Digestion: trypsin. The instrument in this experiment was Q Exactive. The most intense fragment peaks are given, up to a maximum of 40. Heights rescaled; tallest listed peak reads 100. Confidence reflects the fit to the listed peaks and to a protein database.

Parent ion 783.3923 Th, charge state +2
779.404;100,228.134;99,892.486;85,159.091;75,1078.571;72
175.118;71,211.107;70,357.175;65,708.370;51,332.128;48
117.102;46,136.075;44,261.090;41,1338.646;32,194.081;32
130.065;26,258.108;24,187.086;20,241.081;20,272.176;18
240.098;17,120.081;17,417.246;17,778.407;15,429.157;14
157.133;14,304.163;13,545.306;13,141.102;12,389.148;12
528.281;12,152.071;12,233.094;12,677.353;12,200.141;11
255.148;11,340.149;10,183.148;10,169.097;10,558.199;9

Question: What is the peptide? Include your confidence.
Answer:
#1 VQEMWLAYQLER | confident, 99%

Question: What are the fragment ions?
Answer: y6 = 779.40, b2 = 228.13, y7 = 892.49, Imm-W = 159.09, y8 = 1078.57, y1 = 175.12, b2-NH3 = 211.11, b3 = 357.18, y5 = 708.37, Imm-Y = 136.08, internal-EM = 261.09, y10 = 1338.65, internal-QE = 258.11, internal-QE-H2O = 240.10, y3 = 417.25, y2 = 304.16, y4 = 545.31, internal-QEM = 389.15, y4-NH3 = 528.28, internal-EM-CO = 233.09, a2 = 200.14, b3-NH3 = 340.15

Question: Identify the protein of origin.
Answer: Penicillin-binding protein 1A/1B (ponA, A0A0B6AZ34), residues 174 to 185.